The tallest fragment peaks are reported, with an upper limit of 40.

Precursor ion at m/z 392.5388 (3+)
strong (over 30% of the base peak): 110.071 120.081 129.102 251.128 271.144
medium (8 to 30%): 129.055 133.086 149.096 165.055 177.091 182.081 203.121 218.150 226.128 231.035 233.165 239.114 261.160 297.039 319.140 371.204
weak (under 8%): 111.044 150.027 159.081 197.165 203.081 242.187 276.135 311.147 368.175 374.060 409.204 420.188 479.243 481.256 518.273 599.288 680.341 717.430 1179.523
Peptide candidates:
1) KMVHFLTHY 99%
PTMs: none | Error: -1.0 ppm | Explained intensity: 34% | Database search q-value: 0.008 | Order taken from the database: K1-V3, F5-L6
Fragment annotation: immonium H = 110.071, immonium F = 120.081, y1 = 182.081, y2 = 319.140, int MVH = 368.175, y6^2 = 409.204, y3 = 420.188, b4-17 = 479.243, y5 = 680.341

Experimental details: Sample from Homo sapiens. Conditions of this sample: material: lung tumor tissue; clinical group: non-small cell lung carcinoma; extract: MHC class I immunoprecipitation (W6/32), eluted peptides. Sample preparation did not include digestion with a protease. Instrument of acquisition: orbitrap.